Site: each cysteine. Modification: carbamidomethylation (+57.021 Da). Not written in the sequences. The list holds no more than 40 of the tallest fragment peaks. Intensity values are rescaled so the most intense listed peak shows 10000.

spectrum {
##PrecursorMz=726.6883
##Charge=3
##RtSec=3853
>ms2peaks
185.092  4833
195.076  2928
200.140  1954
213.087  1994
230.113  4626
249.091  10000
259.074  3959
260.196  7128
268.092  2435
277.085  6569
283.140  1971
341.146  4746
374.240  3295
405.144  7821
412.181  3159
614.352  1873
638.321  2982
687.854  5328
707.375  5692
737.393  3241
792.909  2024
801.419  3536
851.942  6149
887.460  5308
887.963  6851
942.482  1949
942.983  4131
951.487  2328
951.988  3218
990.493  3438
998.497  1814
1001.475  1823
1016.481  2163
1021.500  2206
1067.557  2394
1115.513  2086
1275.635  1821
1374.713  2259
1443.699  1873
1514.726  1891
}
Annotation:
- b2-CH4SO, 213.087
- TQ internal, 230.113
- a2, 249.091
- b2-H2O, 259.074
- y2, 260.196
- b2, 277.085
- b3-CH4SO, 341.146
- y3, 374.240
- b3, 405.144
- b4-CH4SO, 412.181
- y11 2+, 638.321
- y12 2+, 687.854
- y6, 707.375
- y13 2+, 737.393
- y14-NH3 2+, 792.909
- y14 2+, 801.419
- y15 2+, 851.942
- y16 2+, 887.460
- y16 2+ isotope, 887.963
- y17-H2O 2+, 942.482
- y17-NH3 2+, 942.983
- y17 2+, 951.487
- y17 2+ isotope, 951.988
- y9, 990.493
- b18 2+, 1016.481
- y11, 1275.635
- y12, 1374.713
First choice: M[Oxidation]EQATQVVERPADGFENIK
Confidence: high
Mods: oxidation on M1
Formula: C92H148N26O33S
Monoisotopic mass: 2177.0423 Da
Precursor mass error: +0.4 ppm
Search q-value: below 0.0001
From protein: Prolyl 4-hydroxylase alpha subunit Fe(2+) 2OG dioxygenase domain-containing protein (Rmet_2547, Q1LKA2)
Protein positions: 1-19

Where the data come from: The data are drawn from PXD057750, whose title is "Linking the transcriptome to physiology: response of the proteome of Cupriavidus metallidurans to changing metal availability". organism=Cupriavidus metallidurans CH34. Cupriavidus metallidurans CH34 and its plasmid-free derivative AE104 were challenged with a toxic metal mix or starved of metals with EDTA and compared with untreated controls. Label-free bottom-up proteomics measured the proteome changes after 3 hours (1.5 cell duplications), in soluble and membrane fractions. Experimental condition: medium: Tris-buffered mineral salt medium with sodium gluconate. Proteolysis: trypsin. Fragmentation was carried out by HCD, with Orbitrap Exploris 480 as the instrument.